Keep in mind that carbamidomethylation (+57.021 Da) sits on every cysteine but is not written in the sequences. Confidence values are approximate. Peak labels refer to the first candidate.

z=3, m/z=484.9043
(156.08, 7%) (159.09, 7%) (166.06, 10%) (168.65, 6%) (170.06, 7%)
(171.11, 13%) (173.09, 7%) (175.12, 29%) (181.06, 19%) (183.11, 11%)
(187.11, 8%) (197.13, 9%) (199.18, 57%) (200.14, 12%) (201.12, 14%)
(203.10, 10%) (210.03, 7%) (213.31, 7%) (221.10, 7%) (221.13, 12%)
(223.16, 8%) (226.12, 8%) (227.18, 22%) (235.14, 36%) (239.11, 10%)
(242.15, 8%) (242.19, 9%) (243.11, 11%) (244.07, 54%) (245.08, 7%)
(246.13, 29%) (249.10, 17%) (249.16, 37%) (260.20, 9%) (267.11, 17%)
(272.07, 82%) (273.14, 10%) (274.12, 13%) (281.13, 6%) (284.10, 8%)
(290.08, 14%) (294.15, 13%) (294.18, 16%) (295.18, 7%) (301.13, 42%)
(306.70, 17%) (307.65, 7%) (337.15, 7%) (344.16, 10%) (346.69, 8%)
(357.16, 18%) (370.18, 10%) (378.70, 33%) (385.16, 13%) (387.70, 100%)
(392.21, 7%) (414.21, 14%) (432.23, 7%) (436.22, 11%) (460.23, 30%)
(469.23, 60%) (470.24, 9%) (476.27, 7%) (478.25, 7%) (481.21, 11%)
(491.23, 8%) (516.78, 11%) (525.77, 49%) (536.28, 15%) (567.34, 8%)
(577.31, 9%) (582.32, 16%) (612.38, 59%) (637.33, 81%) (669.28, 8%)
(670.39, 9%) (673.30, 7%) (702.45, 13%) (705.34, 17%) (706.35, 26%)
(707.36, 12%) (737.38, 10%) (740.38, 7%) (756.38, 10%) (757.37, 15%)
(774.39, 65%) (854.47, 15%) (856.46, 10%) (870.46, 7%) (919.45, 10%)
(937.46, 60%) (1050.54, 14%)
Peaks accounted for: 294.18 (y2 +FK), 536.28 (y4 +NQ), 637.33 (y5 +T), 774.39 (y6 +H), 387.70 (y6^2), 937.46 (y7 +Y), 469.23 (y7^2), 1050.54 (y8 +I), 525.77 (y8^2), 582.32 (y9^2 +I), 290.08 (b2 +EC), 756.38 (y6-H2O), 757.37 (y6-NH3), 378.70 (y6-H2O^2), 919.45 (y7-H2O), 460.23 (y7-H2O^2), 272.07 (b2-H2O), 385.16 (b3-H2O), 199.18 (internal II-CO), 221.10 (internal HT-H2O), 227.18 (internal II), 239.11 (internal HT), 243.11 (internal NQ), 246.13 (internal CI-CO), 273.14 (internal YH-CO), 274.12 (internal CI), 301.13 (internal YH), 414.21 (internal IYH), 491.23 (internal TNQF)
Putative peptide: ECIIYHTNQFK
Chance of being right: 99%
Close rivals: none
Calculated mass: 1451.6867 Da
Matched intensity: 53%
Bonds covered: 7 of 10
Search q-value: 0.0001
Order not fixed by the main ion series: E1-C2, N8-Q9, F10-K11

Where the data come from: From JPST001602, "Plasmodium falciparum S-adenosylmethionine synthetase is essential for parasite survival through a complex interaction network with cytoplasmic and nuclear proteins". The sample: organism: Plasmodium falciparum; strain: NF54; extract: streptavidin pull-down of biotinylated proteins; method: nanoLC-MS/MS Orbitrap Exploris 480 DDA positive mode. Digestion: trypsin. How were the ions fragmented? By HCD.